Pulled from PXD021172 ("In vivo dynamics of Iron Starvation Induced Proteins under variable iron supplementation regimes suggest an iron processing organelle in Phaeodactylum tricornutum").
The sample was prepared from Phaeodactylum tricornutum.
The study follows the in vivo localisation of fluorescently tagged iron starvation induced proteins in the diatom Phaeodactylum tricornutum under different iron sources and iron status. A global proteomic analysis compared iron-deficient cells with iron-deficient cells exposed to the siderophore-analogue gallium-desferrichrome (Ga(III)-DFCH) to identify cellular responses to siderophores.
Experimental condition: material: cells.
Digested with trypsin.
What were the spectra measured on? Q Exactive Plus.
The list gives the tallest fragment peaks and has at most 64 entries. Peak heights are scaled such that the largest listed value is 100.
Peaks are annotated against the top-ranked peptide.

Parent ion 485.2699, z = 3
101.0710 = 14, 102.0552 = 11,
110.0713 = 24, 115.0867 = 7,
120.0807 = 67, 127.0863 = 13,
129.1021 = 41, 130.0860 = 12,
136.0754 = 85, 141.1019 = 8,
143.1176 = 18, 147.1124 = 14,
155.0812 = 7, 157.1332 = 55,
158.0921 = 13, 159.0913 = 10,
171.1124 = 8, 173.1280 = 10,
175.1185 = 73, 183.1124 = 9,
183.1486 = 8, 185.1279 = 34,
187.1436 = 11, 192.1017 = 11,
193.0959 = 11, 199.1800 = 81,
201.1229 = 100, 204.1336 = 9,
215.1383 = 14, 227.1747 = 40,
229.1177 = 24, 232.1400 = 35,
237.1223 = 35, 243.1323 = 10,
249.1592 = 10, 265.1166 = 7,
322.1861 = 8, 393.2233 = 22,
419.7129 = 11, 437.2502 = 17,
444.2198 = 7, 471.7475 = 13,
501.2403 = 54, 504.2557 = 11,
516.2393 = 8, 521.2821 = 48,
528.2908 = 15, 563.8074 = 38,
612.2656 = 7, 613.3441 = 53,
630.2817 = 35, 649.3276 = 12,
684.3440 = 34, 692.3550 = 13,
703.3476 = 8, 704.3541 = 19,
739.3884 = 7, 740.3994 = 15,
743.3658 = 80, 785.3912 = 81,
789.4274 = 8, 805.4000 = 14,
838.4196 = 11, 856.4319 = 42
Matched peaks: a2+ at 201.12 | imm. Y at 136.08 | y1+ at 175.12 | y10++ at 613.34 | y9++ at 563.81 | imm. H at 110.07 | b2+ at 229.12 | y3+ at 437.25 | y8++ at 528.29 | y1-NH3+ at 158.09 | y7++ at 471.75 | y5+ at 649.33 | ALH internal at 322.19
Proposed peptide: DIVALHRPDYVR (confidence 99%)
Modified residues: none
Elemental formula: C65H104N20O18
Error: +2.8 ppm
Matched intensity: 29%
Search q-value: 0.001
Taxon: Phaeodactylum tricornutum
Order taken from the database: D1-I2, H6-R7, P8-D9, Y10-V11